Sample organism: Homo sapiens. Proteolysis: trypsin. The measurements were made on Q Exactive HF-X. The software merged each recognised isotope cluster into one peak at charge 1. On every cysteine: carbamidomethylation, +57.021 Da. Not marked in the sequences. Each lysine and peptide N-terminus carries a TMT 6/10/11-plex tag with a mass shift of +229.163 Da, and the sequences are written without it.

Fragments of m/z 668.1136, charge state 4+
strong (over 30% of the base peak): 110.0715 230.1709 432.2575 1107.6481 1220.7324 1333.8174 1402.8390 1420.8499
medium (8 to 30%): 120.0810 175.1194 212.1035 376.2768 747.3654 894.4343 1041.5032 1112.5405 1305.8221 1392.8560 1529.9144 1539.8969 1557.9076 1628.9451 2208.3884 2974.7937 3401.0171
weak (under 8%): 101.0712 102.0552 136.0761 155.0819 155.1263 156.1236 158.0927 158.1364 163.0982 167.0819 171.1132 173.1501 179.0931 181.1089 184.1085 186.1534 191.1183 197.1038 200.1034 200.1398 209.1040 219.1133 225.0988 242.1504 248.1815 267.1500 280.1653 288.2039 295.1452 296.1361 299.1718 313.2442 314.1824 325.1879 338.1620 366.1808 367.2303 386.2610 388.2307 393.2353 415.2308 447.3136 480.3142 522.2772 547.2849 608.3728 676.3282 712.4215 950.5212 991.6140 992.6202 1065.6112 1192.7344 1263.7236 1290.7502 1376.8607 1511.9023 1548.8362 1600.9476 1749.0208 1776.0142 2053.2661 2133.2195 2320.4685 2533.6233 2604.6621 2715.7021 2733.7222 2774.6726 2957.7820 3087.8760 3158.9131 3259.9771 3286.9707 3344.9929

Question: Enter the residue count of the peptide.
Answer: A total of 19 residues.

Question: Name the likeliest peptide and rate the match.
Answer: YEIKDLLSHAFFAEDTGVR, probability 99%

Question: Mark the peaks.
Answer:
  102.06 E immonium
  110.07 H immonium
  120.08 F immonium
  136.08 Y immonium
  158.09 y1-NH3
  175.12 y1
  181.11 int. HA-CO
  191.12 int. AF-CO
  197.10 int. SH-CO
  209.10 int. HA
  219.11 int. AF
  225.10 int. SH
  230.17 intact tag
  267.15 int. FF-CO
  295.15 int. FF
  296.14 int. SHA
  314.18 y3-NH3
  366.18 int. AFF
  393.24 b1
  415.23 y4-NH3
  432.26 y4
  522.28 b2
  547.28 y5
  676.33 y6
  747.37 y7
  894.43 y8
  992.62 b4
  1041.50 y9
  1107.65 b5
  1112.54 y10
  1192.73 a6
  1220.73 b6
  1305.82 a7
  1333.82 b7
  1392.86 a8
  1402.84 b8-H2O
  1420.85 b8
  1529.91 a9
  1539.90 b9-H2O
  1557.91 b9
  1600.95 a10
  1628.95 b10
  1776.01 b11